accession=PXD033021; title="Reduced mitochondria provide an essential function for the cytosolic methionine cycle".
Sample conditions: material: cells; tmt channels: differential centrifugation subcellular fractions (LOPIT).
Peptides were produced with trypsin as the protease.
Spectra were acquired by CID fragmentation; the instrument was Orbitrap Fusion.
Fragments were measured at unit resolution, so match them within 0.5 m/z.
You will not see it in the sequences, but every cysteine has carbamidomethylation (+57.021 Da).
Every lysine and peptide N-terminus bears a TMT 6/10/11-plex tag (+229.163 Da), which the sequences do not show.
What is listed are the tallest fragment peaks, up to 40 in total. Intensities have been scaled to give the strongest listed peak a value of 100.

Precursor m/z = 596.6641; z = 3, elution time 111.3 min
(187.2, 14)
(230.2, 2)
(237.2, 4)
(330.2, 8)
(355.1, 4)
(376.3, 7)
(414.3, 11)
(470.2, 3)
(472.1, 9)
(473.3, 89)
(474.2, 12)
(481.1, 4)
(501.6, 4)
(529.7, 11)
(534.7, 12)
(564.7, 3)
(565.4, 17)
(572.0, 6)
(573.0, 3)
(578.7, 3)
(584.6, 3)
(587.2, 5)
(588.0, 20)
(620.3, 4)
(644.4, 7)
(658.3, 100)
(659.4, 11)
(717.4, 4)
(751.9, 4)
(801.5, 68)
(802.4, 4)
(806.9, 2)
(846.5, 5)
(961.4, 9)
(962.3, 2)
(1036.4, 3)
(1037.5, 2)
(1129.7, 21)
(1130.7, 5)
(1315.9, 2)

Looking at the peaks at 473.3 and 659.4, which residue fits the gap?
The step is 186.1; tryptophan (W) has residue mass 186.1 and matches it.

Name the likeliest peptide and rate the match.
GGM(ox)LLEDPAWPK
Conf.: high, 99%

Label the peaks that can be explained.
237.2 -> y2++ | 330.2 -> y3++ | 376.3 -> y1 | 414.3 -> y5++ | 472.1 -> y6++ or b7-H2O++ | 473.3 -> y2 | 474.2 -> y2 M+1 | 529.7 -> b8++ | 565.4 -> b9++ | 658.3 -> b10++ | 659.4 -> y3 | 717.4 -> b5 | 846.5 -> b6 | 961.4 -> b7 | 962.3 -> b7 M+1 | 1129.7 -> b9 | 1130.7 -> b9 M+1 | 1315.9 -> b10

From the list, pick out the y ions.
y1, y2, y3 and y5.